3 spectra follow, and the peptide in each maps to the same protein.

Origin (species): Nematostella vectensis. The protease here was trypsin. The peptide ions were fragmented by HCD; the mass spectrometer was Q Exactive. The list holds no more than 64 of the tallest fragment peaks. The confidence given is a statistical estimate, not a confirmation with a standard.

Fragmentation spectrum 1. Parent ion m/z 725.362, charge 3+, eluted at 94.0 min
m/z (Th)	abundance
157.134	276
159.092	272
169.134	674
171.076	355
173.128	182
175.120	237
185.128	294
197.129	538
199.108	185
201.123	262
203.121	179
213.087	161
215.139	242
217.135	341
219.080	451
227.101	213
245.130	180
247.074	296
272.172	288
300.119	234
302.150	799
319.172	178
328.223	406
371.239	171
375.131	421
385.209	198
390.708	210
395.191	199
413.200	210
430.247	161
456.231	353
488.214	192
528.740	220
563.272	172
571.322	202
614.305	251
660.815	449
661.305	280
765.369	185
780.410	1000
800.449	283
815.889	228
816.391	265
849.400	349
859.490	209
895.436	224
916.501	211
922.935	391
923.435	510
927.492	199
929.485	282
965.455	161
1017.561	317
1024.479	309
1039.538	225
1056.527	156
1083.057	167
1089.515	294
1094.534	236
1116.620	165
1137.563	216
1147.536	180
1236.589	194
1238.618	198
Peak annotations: {"175.120": "y1", "213.087": "b2-H2O", "300.119": "b3-H2O", "319.172": "y3", "328.223": "internal-LLT", "390.708": "y7^2+", "413.200": "b4-H2O", "456.231": "y4", "765.369": "y14^2+", "780.410": "y7", "815.889": "y15^2+", "816.391": "y15^2+ iso1", "895.436": "y8", "1024.479": "y9", "1137.563": "y10", "1238.618": "y11"}
Interpretation: ETSLLTSGFTLEDPQVHSGR (firm, 99%)

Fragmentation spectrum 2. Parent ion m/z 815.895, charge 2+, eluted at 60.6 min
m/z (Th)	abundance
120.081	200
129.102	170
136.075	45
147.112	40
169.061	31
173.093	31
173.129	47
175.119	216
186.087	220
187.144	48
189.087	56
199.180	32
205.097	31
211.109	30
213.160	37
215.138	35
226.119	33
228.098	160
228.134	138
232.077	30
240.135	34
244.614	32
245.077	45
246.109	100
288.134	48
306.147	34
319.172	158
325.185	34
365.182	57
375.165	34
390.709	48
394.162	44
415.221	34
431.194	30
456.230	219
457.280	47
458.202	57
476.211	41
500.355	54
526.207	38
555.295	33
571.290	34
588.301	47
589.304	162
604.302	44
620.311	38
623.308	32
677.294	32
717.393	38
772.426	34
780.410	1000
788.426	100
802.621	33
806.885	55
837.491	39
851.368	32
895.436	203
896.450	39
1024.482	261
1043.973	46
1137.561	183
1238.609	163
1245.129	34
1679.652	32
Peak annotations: {"120.081": "immonium F", "175.119": "y1", "187.144": "internal-TL-CO", "189.087": "b2", "205.097": "internal-GF", "215.138": "internal-TL", "226.119": "internal-PQ", "228.098": "b3-H2O", "228.134": "internal-QV", "245.077": "internal-ED", "246.109": "b3", "288.134": "internal-GFT-H2O", "306.147": "internal-GFT", "319.172": "y3", "325.185": "internal-PQV", "375.165": "b4-H2O", "390.709": "y7^2+", "456.230": "y4", "476.211": "b5-H2O", "555.295": "y5", "589.304": "b6-H2O", "780.410": "y7", "806.885": "precursor-H2O^2+", "851.368": "b8", "895.436": "y8", "1024.482": "y9", "1137.561": "y10", "1238.609": "y11"}
Interpretation: TSGFTLEDPQVHSGR (firm, 99%)

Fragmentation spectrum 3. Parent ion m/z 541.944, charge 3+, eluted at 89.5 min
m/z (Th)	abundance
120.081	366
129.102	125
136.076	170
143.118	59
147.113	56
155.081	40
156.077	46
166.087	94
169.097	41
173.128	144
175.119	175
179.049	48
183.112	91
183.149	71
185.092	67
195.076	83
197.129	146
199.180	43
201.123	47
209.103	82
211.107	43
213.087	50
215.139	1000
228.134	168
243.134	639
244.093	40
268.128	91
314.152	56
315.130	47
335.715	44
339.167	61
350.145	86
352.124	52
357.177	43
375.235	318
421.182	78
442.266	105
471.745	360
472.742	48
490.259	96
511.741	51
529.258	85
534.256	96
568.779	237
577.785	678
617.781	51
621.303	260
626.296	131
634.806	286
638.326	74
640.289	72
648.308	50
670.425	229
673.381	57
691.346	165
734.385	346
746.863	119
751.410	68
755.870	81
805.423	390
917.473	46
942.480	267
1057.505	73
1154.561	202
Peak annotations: {"173.128": "internal-SL-CO", "175.119": "y1", "183.112": "internal-SL-H2O", "185.092": "internal-PD-CO", "201.123": "internal-SL", "209.103": "internal-HA", "213.087": "internal-PD", "215.139": "a2", "228.134": "internal-IN", "243.134": "b2", "339.167": "internal-EIN-H2O", "350.145": "internal-PDH", "357.177": "internal-EIN", "375.235": "y3", "421.182": "internal-PDHA", "471.745": "y8^2+", "490.259": "y4", "529.258": "y9^2+", "568.779": "y10-H2O^2+", "577.785": "y10^2+", "621.303": "y5", "626.296": "y11-NH3^2+", "634.806": "y11^2+", "691.346": "y12^2+", "734.385": "y6", "746.863": "y13-H2O^2+", "755.870": "y13^2+", "805.423": "y7", "942.480": "y8", "1057.505": "y9", "1154.561": "y10"}
Interpretation: LEINPDHAIMDSLR (firm, 99%)

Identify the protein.
Histidine kinase/HSP90-like ATPase domain-containing protein (NEMVEDRAFT_v1g178640, A7RJ66).

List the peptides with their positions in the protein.
LEINPDHAIMDSLR (628-641), ETSLLTSGFTLEDPQVHSGR (662-681), TSGFTLEDPQVHSGR (667-681).

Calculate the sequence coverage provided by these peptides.
The peptides include 34 of the 727 residues of the protein (5%).